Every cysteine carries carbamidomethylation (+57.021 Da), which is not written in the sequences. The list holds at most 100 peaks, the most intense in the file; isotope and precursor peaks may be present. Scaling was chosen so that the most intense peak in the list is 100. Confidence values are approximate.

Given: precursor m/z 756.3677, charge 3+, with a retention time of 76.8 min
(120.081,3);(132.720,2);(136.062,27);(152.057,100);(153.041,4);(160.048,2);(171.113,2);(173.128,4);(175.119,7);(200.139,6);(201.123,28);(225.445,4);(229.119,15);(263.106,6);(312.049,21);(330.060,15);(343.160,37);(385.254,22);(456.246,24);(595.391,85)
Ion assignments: 175.119 y1 +R; 385.254 y3 +PI; 595.391 y5 +PI; 229.119 b2 +DL; 343.160 b3 +N; 456.246 b4 +L; 201.123 a2; 171.113 int AV
Putative IDs:
1) DLNLVQAVHCS(ph)PEEPIPIR (90%)
Mods: phosphorylation on S11
Intensity explained: 53%
Backbone bonds with an ion: 6 of 18
Measured neutral mass: 2266.081 Da
Order taken from the database: D1-L2, V5-E14, P15-I16, P17-I18

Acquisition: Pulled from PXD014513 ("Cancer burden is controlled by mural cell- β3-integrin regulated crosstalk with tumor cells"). The biological source of the sample is Mus musculus. The study asks how beta3-integrin on mural cells (pericytes) controls paracrine crosstalk with tumor cells. Phosphoproteomes were compared between wild-type and beta3-integrin-null pericytes, and between B16F0 melanoma cells treated for 24 hours with conditioned medium from wild-type or beta3-integrin-null pericytes. Sample conditions: extract: TiO2 phosphopeptide enrichment. Proteins were subjected to digestion with trypsin. The instrument used was Q Exactive Plus.